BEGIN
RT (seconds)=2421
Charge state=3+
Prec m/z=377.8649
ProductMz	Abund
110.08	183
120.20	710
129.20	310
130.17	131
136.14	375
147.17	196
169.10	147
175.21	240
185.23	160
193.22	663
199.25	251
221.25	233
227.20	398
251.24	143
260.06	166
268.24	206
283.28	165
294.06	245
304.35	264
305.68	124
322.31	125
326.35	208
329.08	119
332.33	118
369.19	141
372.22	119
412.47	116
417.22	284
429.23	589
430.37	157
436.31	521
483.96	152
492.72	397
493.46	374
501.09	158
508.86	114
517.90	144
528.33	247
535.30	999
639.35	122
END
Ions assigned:
147.17,y1
332.33,y3
251.24,b6(2+)
436.31,b9(2+)
493.46,b10(2+)
129.20,b2 or y1-H2O
Sequence: GASGVELWANK (prob. 0.98)
Elemental formula: C50H78N14O16
Theoretical neutral mass: 1130.5720 Da
Error: +0.7 ppm
Matched intensity: 16%
Cleavages seen: 4 of 10
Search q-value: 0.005
Source protein: Inositol polyphosphate 1-phosphatase (Inpp1, P49442)
Protein positions: 356-366

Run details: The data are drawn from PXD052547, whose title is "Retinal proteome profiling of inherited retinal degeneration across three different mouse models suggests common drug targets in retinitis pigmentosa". This one is from Mus musculus. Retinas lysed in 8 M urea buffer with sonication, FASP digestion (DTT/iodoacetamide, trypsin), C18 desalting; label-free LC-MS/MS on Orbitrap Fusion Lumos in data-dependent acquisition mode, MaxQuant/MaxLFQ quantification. Experimental condition: material: retina; genotype: RhoP23H/WT heterozygous; health: retinitis pigmentosa model (autosomal dominant). enzyme=trypsin. These are HCD spectra acquired on Orbitrap Fusion Lumos. Fragment m/z values are accurate only to about 0.5.